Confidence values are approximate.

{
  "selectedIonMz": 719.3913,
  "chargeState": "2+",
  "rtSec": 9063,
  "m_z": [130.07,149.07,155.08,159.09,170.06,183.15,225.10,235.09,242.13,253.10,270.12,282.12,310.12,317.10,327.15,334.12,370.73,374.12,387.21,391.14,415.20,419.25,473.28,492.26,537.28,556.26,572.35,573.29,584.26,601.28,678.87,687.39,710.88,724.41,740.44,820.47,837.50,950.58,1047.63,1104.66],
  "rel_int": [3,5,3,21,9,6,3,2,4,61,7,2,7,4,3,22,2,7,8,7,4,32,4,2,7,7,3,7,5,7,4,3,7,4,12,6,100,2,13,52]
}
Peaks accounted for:
473.28,y4
572.35,y5 +V
740.44,y7 +PA
370.73,y7²⁺
837.50,y8 +P
419.25,y8²⁺
950.58,y9 +I
1047.63,y10 +P
1104.66,y11 +G
334.12,b2 +WM[Oxidation]
391.14,b3 +G
601.28,b5 +PI
820.47,y8-NH3
270.12,b2-CH4SO
327.15,b3-CH4SO
537.28,b5-CH4SO
573.29,a5
687.39,parent-CH4SO²⁺
710.88,parent-NH3²⁺
155.08,internal GP
415.20,internal M[Oxidation]GPI
159.09,immonium W
Putative peptide: WM[Oxidation]GPIPPAVNARL (0.99)
Elemental formula: C66H104N18O16S
Calculated monoisotopic mass: 1436.7598 Da
Bonds covered: 7 of 12
Taxon: Homo sapiens
Precursor neutral mass: 1436.768 Da
Residues the ladder does not order: W1-M2, P7-A8, N10-L13

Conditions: The sample was prepared from Homo sapiens. Recorded for this sample: method: Q Exactive, LC-MS/MS. Note that fragmentation was by HCD.